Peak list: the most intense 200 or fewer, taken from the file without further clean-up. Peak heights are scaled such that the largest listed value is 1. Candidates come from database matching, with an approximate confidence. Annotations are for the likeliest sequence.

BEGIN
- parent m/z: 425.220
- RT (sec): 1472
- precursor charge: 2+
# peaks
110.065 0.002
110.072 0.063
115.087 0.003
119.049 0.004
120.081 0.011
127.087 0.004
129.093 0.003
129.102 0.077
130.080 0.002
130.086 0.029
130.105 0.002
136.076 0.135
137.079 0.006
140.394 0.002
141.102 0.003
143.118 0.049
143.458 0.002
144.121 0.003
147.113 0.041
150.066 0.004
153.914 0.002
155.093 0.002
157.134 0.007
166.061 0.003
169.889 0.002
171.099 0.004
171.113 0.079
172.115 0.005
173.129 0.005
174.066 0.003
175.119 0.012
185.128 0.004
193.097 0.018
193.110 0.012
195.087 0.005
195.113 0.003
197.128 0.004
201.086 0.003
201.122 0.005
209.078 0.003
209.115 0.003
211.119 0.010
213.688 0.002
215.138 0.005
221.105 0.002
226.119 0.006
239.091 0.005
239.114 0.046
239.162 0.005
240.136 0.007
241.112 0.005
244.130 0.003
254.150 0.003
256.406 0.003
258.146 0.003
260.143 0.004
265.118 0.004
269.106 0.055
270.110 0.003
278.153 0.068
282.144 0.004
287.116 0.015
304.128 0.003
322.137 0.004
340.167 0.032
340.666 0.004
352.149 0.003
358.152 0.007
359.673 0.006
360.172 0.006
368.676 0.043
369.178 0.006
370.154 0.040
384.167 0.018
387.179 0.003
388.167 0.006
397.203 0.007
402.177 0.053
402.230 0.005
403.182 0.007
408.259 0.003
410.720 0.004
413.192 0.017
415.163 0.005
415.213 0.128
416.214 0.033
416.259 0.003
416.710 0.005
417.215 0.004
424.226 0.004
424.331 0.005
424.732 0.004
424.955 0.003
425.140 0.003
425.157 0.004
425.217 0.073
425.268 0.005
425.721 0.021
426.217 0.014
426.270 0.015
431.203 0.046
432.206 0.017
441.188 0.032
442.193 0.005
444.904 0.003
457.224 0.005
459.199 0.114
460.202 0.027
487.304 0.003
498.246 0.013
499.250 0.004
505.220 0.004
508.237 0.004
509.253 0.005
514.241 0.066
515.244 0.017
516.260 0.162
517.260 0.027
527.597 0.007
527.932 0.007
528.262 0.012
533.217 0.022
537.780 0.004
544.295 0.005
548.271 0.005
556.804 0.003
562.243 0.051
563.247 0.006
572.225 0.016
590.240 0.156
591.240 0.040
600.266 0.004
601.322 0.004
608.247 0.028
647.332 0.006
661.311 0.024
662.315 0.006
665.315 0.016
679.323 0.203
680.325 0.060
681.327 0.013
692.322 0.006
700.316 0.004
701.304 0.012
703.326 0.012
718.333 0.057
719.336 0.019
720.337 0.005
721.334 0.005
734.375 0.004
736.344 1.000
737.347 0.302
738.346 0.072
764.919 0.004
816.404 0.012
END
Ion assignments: imm. H (110.072) | y1-18 (129.102) | y1-17 (130.086) | y1-18 iso1 (130.105) | imm. Y (136.076) | imm. Y iso1 (137.079) | a2 (143.118) | a2 iso1 (144.121) | y1 (147.113) | b2 (171.113) | b2 iso1 (172.115) | int. TH-28 (211.119) | int. TH-18 (221.105) | int. TH (239.114) | int. HM-28 (241.112) | y2-18 (260.143) | int. YT (265.118) | int. HM (269.106) | int. HM iso1 (270.110) | y2 (278.153) | int. GYT-18 (304.128) | int. GYT (322.137) | y5^2 (340.167) | y5^2 iso1 (340.666) | y6-18^2 (359.673) | y6^2 (368.676) | y6^2 iso1 (369.178) | int. THM (370.154) | int. YTH-18 (384.167) | y3-18 (397.203) | int. YTH (402.177) | int. YTH iso1 (403.182) | y3 (415.213) | y3 iso1 (416.214) | y3 iso2 (417.215) | parent^2 (425.217) | parent^2 iso1 (425.721) | int. GYTH (459.199) | int. GYTH iso1 (460.202) | y4-18 (498.246) | y4-18 iso1 (499.250) | y4 (516.260) | y4 iso1 (517.260) | int. YTHM (533.217) | y5-18 (661.311) | y5-18 iso1 (662.315) | y5 (679.323) | y5 iso1 (680.325) | y5 iso2 (681.327) | b6 (703.326) | y6-18 (718.333) | y6-18 iso1 (719.336) | y6-18 iso2 (720.337) | y6 (736.344) | y6 iso1 (737.347) | y6 iso2 (738.346)
Rank 1: IGYTHMK (99%)
Mods: none
Molecular formula: C38H60N10O10S
Bonds covered: 6 of 6
Protein match: Replication factor C subunit 2 (RFC2, P35250)
Residues: 320-326
Protein's organism: Homo sapiens

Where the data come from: Sample from Homo sapiens. The data were collected using HCD fragmentation.